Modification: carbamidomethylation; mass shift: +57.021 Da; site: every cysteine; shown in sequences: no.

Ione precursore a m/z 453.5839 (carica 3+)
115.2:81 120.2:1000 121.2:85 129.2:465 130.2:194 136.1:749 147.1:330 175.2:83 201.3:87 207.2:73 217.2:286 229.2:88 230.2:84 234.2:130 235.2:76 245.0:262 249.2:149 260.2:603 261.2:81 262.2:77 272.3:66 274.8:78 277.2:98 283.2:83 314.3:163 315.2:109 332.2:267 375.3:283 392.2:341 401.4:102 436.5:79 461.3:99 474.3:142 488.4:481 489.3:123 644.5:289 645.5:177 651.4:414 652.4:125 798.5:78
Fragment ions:
| m/z | ion |
|---|---|
| 147.1 | y_1+ +K |
| 260.2 | y_2+ +I |
| 375.3 | y_3+ +D |
| 488.4 | y_4+ +L |
| 245.0 | y_4++ |
| 651.4 | y_5+ +Y |
| 798.5 | y_6+ +F |
| 474.3 | b_4+ |
| 436.5 | b_7++ +SFY |
| 129.2 | y_1-H2O+ |
| 272.3 | b_5-H2O++ |
| 120.2 | imm F |
| 136.1 | imm Y |
| 489.3 | y_4+ M+1 |
| 652.4 | y_5+ M+1 |
Sequences that fit:
1. TKPFSFYLDIK	secure
PTMs: none; Formula: C67H99N13O17; Calculated monoisotopic mass: 1357.7282 Da; Bond coverage: 7 of 10; Source protein: Alanine--glyoxylate aminotransferase (AGXT, P21549); Location: 235-245; Measured neutral mass: 1357.730 Da

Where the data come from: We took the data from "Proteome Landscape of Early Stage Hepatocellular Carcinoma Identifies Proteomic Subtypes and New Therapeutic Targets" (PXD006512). The sample material stems from Homo sapiens. Proteomic profiling of tumor and paired non-tumor liver tissues from patients with early-stage hepatocellular carcinoma, used to define proteomic subtypes with different clinical outcomes and candidate therapeutic targets. Each sample was pre-fractionated and analysed label-free. Digestion protease: trypsin. The fragmentation method was HCD, and the measurements were made on Orbitrap Fusion. Fragment m/z values are accurate only to about 0.5.